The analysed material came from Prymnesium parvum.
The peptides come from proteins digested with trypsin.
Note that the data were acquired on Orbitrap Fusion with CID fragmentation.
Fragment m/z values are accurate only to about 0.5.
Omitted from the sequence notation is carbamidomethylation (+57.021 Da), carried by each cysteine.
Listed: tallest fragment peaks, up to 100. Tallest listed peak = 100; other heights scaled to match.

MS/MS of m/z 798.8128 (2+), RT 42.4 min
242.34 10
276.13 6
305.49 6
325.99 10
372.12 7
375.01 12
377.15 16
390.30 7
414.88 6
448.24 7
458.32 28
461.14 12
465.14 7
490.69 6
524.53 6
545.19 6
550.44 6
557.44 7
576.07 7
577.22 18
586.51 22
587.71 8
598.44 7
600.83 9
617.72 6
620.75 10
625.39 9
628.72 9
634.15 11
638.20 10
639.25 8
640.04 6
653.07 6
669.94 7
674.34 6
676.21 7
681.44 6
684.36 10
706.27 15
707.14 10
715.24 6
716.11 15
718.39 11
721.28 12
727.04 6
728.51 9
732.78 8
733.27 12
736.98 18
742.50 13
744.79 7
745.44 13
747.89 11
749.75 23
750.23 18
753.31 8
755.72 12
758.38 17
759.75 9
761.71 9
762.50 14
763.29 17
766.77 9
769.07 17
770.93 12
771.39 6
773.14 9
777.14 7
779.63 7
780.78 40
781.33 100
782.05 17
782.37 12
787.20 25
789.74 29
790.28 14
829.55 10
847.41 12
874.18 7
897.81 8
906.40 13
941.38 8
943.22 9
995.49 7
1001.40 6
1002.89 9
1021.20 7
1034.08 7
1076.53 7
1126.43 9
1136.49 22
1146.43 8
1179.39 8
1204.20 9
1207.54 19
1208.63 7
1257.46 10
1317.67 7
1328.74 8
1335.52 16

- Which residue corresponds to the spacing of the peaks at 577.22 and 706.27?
  With a residue mass of 129.04, glutamate (E) matches the gap of 129.05.

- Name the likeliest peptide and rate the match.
  NM[+15.9949]QADDEAEEAAMR (0.99)

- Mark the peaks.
  372.12 b3-H2O, 377.15 y3, 448.24 y4, 461.14 b4, 576.07 b5, 577.22 y5, 706.27 y6, 789.74 precursor-H2O^2+, 874.18 b8-NH3, 906.40 y8, 1136.49 y10, 1207.54 y11, 1208.63 y11 isotope, 1335.52 y12

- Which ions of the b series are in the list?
  b4 and b5.

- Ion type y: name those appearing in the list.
  y3, y4, y5, y6, y8, y10, y11 and y12.